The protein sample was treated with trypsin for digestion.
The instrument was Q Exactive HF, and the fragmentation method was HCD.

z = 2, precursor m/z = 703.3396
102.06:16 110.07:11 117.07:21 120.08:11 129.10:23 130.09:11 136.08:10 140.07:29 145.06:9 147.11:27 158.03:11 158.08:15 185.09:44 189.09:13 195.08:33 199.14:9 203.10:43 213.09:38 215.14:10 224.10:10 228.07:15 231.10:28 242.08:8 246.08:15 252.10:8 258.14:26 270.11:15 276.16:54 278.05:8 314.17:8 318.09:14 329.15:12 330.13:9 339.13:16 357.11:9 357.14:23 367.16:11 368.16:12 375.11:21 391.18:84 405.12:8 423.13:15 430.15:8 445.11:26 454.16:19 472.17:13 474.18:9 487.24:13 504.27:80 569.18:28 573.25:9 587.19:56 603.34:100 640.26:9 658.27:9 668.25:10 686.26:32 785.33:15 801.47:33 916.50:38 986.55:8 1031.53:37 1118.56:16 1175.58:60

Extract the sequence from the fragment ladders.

With m/z 703.3396 and charge 2+, the precursor has a neutral mass of 1404.665 Da.

y ions: C-terminus first, starting mass water plus a proton (19.018):
y1 147.11: +128.09 = K
y2 276.16: +129.05 = E
y3 391.18: +115.02 = D
y4 504.27: +113.09 = L/I
y5 603.34: +99.07 = V
y7 801.47: +198.13 = a mass that would fit V + V
y8 916.50: +115.03 = D
y9 1031.53: +115.03 = D
y10 1118.56: +87.03 = S
y11 1175.58: +57.02 = G
Subtracting the last y ion from MH+: 230.09 = perhaps E + T, or M + V (order unknown)

These singly charged ions give only part of the sequence: (230.09 Da)GSDD(198.13 Da)VLDEK. L is written for L/I.

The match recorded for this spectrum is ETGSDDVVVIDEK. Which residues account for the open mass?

ET accounts for the 230.09 gap (calc. 230.090).
VV accounts for the 198.13 gap (calc. 198.137).
Whole peptide: calculated 1404.662 Da, measured 1404.665.

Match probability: 99%
Ion assignments: [(102.06, "a1"), (117.07, "internal-GS-28"), (129.10, "y1-18"), (130.09, "y1-17"), (145.06, "internal-GS"), (147.11, "y1"), (199.14, "internal-VV"), (203.10, "a2"), (213.09, "b2-18"), (231.10, "b2"), (258.14, "y2-18"), (270.11, "b3-18"), (276.16, "y2"), (314.17, "internal-DVV"), (318.09, "internal-SDD"), (330.13, "internal-DDV"), (357.14, "b4-18"), (375.11, "internal-GSDD"), (391.18, "y3"), (472.17, "b5-18"), (487.24, "y4-17"), (504.27, "y4"), (587.19, "b6-18"), (603.34, "y5"), (686.26, "b7-18"), (785.33, "b8-18"), (801.47, "y7"), (916.50, "y8"), (1031.53, "y9"), (1118.56, "y10"), (1175.58, "y11")]